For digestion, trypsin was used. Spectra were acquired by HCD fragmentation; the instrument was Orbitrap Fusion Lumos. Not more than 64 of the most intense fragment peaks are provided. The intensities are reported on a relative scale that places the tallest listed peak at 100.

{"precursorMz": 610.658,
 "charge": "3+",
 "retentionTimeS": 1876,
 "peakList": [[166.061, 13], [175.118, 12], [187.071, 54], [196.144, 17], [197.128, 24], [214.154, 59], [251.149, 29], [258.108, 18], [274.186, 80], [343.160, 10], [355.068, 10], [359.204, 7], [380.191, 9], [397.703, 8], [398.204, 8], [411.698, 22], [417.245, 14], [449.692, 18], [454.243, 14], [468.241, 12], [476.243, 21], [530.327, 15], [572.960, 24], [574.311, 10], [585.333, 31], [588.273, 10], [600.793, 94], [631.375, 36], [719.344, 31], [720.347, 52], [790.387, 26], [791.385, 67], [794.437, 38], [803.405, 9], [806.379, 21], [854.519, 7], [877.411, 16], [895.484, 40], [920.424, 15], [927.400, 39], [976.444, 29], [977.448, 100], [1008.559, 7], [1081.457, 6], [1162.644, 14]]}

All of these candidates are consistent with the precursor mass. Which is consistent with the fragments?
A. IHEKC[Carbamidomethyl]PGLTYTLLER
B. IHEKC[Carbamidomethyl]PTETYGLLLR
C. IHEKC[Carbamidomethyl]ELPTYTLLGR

A - IHEKC[Carbamidomethyl]PGLTYTLLER. Tally of matched b and y ions: 12 for A, 4 for B and 4 for C.

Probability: 99%
Peak identities:
| m/z | ion |
|---|---|
| 175.118 | y1 |
| 417.245 | y3 |
| 530.327 | y4 |
| 631.375 | y5 |
| 794.437 | y6 |
| 895.484 | y7 |
| 1008.559 | y8 |
| 1162.644 | y10 |
| 572.960 | y14+++ |
| 251.149 | b2 |
| 380.191 | b3 |
| 411.698 | b7++ |
| 468.241 | b8++ |